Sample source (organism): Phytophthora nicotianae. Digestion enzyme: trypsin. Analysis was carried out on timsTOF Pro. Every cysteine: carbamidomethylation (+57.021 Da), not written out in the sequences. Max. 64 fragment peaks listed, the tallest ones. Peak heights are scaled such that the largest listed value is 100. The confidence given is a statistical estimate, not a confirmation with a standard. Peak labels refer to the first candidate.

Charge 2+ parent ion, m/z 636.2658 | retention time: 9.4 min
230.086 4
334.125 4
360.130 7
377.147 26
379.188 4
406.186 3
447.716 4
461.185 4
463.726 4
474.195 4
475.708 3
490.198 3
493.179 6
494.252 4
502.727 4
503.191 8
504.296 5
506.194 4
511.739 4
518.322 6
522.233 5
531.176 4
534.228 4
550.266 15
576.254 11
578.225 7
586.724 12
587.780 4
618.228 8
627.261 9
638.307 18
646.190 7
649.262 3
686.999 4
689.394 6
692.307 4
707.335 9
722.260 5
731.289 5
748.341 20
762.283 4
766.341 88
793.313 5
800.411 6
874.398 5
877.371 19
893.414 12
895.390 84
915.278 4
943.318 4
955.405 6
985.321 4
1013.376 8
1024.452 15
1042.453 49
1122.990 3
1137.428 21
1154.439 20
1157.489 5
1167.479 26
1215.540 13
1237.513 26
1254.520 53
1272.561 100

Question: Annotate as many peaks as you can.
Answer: {"550.266": "y5+", "766.341": "y7+", "895.390": "y8+", "1042.453": "y9+", "1157.489": "y10+", "377.147": "b3+", "506.194": "b4+", "722.260": "b6+", "748.341": "y7-H2O+", "877.371": "y8-H2O+", "1024.452": "y9-H2O+", "627.261": "parent-H2O++"}

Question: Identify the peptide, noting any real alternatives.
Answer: NDFEESGSMQK (0.99)

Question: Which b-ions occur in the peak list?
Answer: b3, b4 and b6.

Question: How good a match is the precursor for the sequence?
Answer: Theory gives m/z 636.2641; the error is then +2.7 ppm.

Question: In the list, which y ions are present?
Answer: y5, y7, y8, y9 and y10.